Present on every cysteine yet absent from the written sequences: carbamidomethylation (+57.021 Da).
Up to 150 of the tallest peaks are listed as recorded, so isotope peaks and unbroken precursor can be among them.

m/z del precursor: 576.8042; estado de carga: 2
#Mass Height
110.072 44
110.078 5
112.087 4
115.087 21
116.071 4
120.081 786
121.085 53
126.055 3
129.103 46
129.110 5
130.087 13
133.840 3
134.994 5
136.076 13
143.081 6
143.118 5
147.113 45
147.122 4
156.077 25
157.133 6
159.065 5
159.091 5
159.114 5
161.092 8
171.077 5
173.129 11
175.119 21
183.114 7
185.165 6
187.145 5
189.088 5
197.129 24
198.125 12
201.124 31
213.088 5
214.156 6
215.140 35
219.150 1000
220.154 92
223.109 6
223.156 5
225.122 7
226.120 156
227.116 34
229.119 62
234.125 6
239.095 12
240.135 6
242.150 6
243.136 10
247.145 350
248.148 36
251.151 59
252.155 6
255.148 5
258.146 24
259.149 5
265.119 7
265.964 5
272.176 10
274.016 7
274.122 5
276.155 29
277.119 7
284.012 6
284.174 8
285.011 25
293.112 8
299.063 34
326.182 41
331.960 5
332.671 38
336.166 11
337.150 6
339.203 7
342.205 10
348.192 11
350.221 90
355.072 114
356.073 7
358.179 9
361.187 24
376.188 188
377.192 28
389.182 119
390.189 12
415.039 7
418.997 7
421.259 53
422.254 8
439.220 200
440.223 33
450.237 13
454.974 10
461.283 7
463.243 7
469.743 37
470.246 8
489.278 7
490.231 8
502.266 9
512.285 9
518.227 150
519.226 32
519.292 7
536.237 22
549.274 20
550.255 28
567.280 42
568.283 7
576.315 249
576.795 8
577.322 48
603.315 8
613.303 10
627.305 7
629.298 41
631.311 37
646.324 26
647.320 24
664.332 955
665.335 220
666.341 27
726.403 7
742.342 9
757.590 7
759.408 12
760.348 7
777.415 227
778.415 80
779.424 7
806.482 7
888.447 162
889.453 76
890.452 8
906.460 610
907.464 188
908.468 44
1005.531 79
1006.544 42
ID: FVELPQYEK 0.99
Mods: none; Molecular formula: C55H81N11O16; Error: +6.6 ppm; Organism: Homo sapiens; Measured neutral mass: 1151.594 Da; Order taken from the database: none
Peak identities:
ion	m/z
imm(F)	120.081
imm(F) isotope	121.085
y_1-H2O	129.103
y_1-NH3	130.087
imm(Y)	136.076
y_1	147.113
int(PQ-CO)	198.125
int(VE-CO)	201.124
int(EL-CO)	215.140
a_2	219.150
a_2 isotope	220.154
int(EL-H2O)	225.122
int(PQ)	226.120
int(VE)	229.119
int(EL)	243.136
b_2	247.145
b_2 isotope	248.148
y_2-H2O	258.146
y_2-H2O isotope	259.149
int(YE-CO)	265.119
y_2	276.155
int(YE)	293.112
y_5^2	332.671
int(LPQ)	339.203
int(VEL)	342.205
a_3	348.192
b_3-H2O	358.179
b_3	376.188
b_3 isotope	377.192
int(PQY)	389.182
int(PQY) isotope	390.189
y_3	439.220
y_3 isotope	440.223
b_4	489.278
int(LPQY)	502.266
int(PQYE)	518.227
int(PQYE) isotope	519.226
y_4-H2O	549.274
y_4-NH3	550.255
y_4	567.280
y_4 isotope	568.283
y_5-H2O	646.324
y_5	664.332
y_5 isotope	665.335
y_5 2nd isotope	666.341
y_6-H2O	759.408
y_6	777.415
y_6 isotope	778.415
y_6 2nd isotope	779.424
y_7-H2O	888.447
y_7-H2O isotope	889.453
y_7-H2O 2nd isotope	890.452
y_7	906.460
y_7 isotope	907.464
y_7 2nd isotope	908.468
y_8	1005.531

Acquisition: Organism: Homo sapiens. Acquired with HCD fragmentation.